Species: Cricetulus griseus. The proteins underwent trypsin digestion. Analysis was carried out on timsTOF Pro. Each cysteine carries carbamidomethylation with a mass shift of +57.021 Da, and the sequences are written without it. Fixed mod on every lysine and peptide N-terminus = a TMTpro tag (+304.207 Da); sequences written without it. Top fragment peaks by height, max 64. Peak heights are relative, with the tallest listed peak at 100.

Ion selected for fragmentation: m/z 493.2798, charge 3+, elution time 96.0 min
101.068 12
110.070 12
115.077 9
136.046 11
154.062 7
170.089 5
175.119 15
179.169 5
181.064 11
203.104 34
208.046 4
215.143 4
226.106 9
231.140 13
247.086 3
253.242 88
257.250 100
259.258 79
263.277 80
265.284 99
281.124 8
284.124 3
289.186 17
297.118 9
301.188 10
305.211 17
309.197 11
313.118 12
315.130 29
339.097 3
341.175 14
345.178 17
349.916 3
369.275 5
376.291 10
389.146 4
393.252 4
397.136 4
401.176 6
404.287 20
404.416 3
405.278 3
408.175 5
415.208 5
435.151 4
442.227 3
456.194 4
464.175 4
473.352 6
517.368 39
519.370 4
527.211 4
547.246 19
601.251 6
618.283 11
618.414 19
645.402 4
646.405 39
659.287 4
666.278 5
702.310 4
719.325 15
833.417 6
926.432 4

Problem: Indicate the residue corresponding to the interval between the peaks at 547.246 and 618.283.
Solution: A residue mass of 71.037, that of alanine (A), matches the observed gap of 71.037.

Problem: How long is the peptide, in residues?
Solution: Residues: 10.

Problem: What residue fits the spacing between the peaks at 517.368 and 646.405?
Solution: The residue matching the gap of 129.037 is glutamate (E), residue mass 129.043.

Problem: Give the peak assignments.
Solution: {"y1+ +R": 175.119, "y4+ +ENE": 547.246, "y5+ +A": 618.283, "y6+ +T": 719.325, "b1+ +V": 404.287, "b2+ +L": 517.368, "b3+ +E": 646.405, "y3-NH3+": 401.176, "y5-NH3+": 601.251, "y6-NH3+": 702.310, "a1+": 376.291, "a3+": 618.414}

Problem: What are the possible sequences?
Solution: VLELTAENER [0.99]

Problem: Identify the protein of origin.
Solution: CCAAT/enhancer-binding protein (A0A8C2LE83), residues 258 to 267.

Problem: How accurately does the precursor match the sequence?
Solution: The expected m/z is 493.2776, making the error +4.5 ppm.

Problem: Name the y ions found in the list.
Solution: y1, y4, y5 and y6.

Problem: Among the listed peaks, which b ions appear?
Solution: b1, b2 and b3.